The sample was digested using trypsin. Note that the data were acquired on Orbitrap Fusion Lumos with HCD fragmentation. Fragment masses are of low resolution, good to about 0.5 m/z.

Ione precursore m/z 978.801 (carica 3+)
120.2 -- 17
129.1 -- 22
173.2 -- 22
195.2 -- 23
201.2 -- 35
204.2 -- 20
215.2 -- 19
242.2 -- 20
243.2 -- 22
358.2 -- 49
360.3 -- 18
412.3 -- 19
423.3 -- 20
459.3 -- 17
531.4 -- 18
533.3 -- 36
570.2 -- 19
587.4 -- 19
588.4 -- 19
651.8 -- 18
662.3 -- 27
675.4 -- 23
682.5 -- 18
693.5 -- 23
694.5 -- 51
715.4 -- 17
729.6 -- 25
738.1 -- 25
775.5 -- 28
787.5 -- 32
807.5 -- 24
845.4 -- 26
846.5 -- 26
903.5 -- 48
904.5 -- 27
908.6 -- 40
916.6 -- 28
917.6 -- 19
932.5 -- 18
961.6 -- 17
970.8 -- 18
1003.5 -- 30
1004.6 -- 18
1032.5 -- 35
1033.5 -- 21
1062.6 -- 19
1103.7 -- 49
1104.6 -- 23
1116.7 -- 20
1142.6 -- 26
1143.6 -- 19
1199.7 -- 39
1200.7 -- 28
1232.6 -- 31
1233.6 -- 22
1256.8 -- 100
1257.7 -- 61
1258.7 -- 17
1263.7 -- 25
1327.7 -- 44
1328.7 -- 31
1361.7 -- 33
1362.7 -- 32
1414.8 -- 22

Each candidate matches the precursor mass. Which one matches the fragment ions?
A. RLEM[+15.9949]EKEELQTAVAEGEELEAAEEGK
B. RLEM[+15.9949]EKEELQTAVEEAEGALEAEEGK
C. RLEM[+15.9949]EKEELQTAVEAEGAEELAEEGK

Which one? B, RLEM[+15.9949]EKEELQTAVEEAEGALEAEEGK. How many b and y ions match? 13 for A, 19 for B and 14 for C.

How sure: confident
Annotation:
204.2 → y2
533.3 → y5
662.3 → y6
775.5 → y7
846.5 → y8
903.5 → y9
1032.5 → y10
1103.7 → y11
1232.6 → y12
1361.7 → y13
675.4 → b5
932.5 → b7
531.4 → b8 2+
651.8 → b10 2+
738.1 → b12 2+
787.5 → b13 2+
916.6 → b15 2+
242.2 → a2
129.1 → a1 or y1-H2O
904.5 → y9 isotope
1033.5 → y10 isotope
1104.6 → y11 isotope
1233.6 → y12 isotope
1362.7 → y13 isotope